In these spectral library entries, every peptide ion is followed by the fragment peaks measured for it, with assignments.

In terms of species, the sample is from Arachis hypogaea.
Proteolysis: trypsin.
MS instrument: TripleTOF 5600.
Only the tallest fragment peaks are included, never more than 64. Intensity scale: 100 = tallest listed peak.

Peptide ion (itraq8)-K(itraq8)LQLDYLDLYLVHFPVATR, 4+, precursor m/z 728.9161
ion at 110.076, 36;
ion at 136.082, 33;
ion at 145.111, 16;
ion at 172.130, 15;
ion at 175.122, 30 y1;
ion at 183.152, 32;
ion at 201.187, 40;
ion at 203.187, 13;
ion at 211.146, 17;
ion at 219.191, 21;
ion at 219.205, 18;
ion at 244.096, 13;
ion at 245.135, 13;
ion at 255.088, 22;
ion at 268.168, 15;
ion at 285.139, 14;
ion at 293.121, 13;
ion at 305.205, 14;
ion at 305.216, 14;
ion at 375.211, 13;
ion at 383.198, 21;
ion at 414.231, 17 y7(2+);
ion at 418.298, 46;
ion at 451.311, 91;
ion at 451.334, 27;
ion at 489.330, 54;
ion at 503.242, 18;
ion at 503.266, 14;
ion at 543.313, 100;
ion at 543.334, 52 y5;
ion at 550.386, 80;
ion at 560.362, 29;
ion at 560.390, 16;
ion at 567.304, 17;
ion at 603.874, 15;
ion at 649.450, 15;
ion at 666.385, 15;
ion at 690.365, 13;
ion at 690.381, 18 y6;
ion at 690.406, 21;
ion at 691.392, 21;
ion at 718.457, 14;
ion at 747.439, 17;
ion at 779.437, 14;
ion at 799.492, 29;
ion at 827.437, 47;
ion at 827.462, 28 y7;
ion at 861.471, 21;
ion at 926.511, 22 y8;
ion at 937.550, 20 b10(2+);
ion at 956.446, 15;
ion at 996.479, 14;
ion at 1039.629, 15;
ion at 1191.557, 22;
ion at 1206.792, 23;
ion at 1304.632, 14;
ion at 1369.805, 21 b6;
ion at 1401.695, 14;
ion at 1457.358, 23;
ion at 1597.917, 87 b8;
ion at 1598.949, 32;
ion at 1710.966, 25;
ion at 1711.013, 45 b9;
ion at 1711.086, 14
Probability correct: 98%

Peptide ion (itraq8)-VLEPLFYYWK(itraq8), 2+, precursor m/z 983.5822
ion at 136.081, 2;
ion at 139.091, 2;
ion at 141.100, 2;
ion at 143.108, 4;
ion at 145.111, 4;
ion at 147.113, 2;
ion at 159.095, 2;
ion at 163.116, 1;
ion at 201.187, 9;
ion at 203.188, 2;
ion at 205.194, 1;
ion at 211.149, 1;
ion at 219.196, 7;
ion at 221.198, 2;
ion at 223.206, 1;
ion at 304.218, 1;
ion at 304.234, 1;
ion at 305.215, 7;
ion at 358.220, 2;
ion at 376.290, 4 a1;
ion at 403.269, 1;
ion at 403.292, 2;
ion at 404.280, 27 b1;
ion at 419.218, 1;
ion at 451.317, 12 y1;
ion at 489.372, 1 a2;
ion at 517.365, 13 b2;
ion at 521.285, 1;
ion at 618.385, 2;
ion at 618.408, 2 a3;
ion at 637.396, 8 y2;
ion at 638.386, 1;
ion at 646.403, 27 b3;
ion at 743.440, 1;
ion at 743.469, 1 b4;
ion at 800.448, 4 y3;
ion at 800.476, 3;
ion at 856.527, 3;
ion at 856.547, 3 b5;
ion at 963.494, 2;
ion at 963.516, 2 y4;
ion at 963.542, 2;
ion at 975.634, 1;
ion at 1003.555, 1;
ion at 1003.602, 5 b6;
ion at 1016.505, 2;
ion at 1102.530, 1;
ion at 1110.547, 1;
ion at 1110.582, 2 y5;
ion at 1166.651, 4;
ion at 1166.691, 2 b7;
ion at 1166.709, 1;
ion at 1271.738, 1;
ion at 1320.705, 20 y7;
ion at 1321.764, 2;
ion at 1322.734, 1;
ion at 1329.676, 1;
ion at 1329.697, 2;
ion at 1329.728, 4 b8;
ion at 1449.699, 1;
ion at 1449.728, 1;
ion at 1449.765, 3 y8;
ion at 1746.917, 1;
ion at 1966.106, 100
Probability correct: 99%

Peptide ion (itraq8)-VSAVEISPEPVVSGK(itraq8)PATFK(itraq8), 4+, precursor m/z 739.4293
ion at 136.079, 37;
ion at 141.102, 20;
ion at 143.102, 28;
ion at 143.112, 24;
ion at 145.104, 31;
ion at 147.115, 24;
ion at 169.138, 45;
ion at 175.124, 21;
ion at 197.133, 49;
ion at 199.108, 23;
ion at 201.187, 73;
ion at 215.069, 26;
ion at 219.194, 66;
ion at 219.203, 23;
ion at 221.200, 29;
ion at 227.105, 43;
ion at 255.092, 34;
ion at 259.101, 27;
ion at 305.209, 44 cleaved tag;
ion at 387.207, 19;
ion at 404.279, 62 b1;
ion at 419.257, 32;
ion at 451.314, 64 y1;
ion at 491.319, 21 b2;
ion at 508.329, 31;
ion at 540.254, 24;
ion at 562.335, 66;
ion at 562.353, 42 b3;
ion at 577.357, 29 SGK(itraq8) internal;
ion at 618.346, 32;
ion at 636.404, 21;
ion at 639.377, 24;
ion at 653.336, 24;
ion at 661.394, 36;
ion at 661.420, 53 b4;
ion at 689.366, 26;
ion at 767.390, 25;
ion at 767.459, 21;
ion at 770.470, 22 y4;
ion at 790.422, 43;
ion at 790.434, 41;
ion at 790.454, 100 b5;
ion at 790.481, 60;
ion at 838.437, 24;
ion at 867.495, 53;
ion at 867.526, 69 y5;
ion at 870.028, 64 y11(2+);
ion at 903.539, 38 b6;
ion at 907.464, 40;
ion at 951.533, 26;
ion at 979.532, 36;
ion at 983.047, 26;
ion at 990.554, 29;
ion at 990.583, 24 b7;
ion at 1012.459, 21;
ion at 1119.622, 26;
ion at 1135.564, 30;
ion at 1216.644, 21 b9;
ion at 1443.852, 28 y8;
ion at 1477.805, 23;
ion at 1542.936, 43 y9;
ion at 1664.824, 22;
ion at 1962.957, 28;
ion at 1964.140, 40
Probability correct: 99%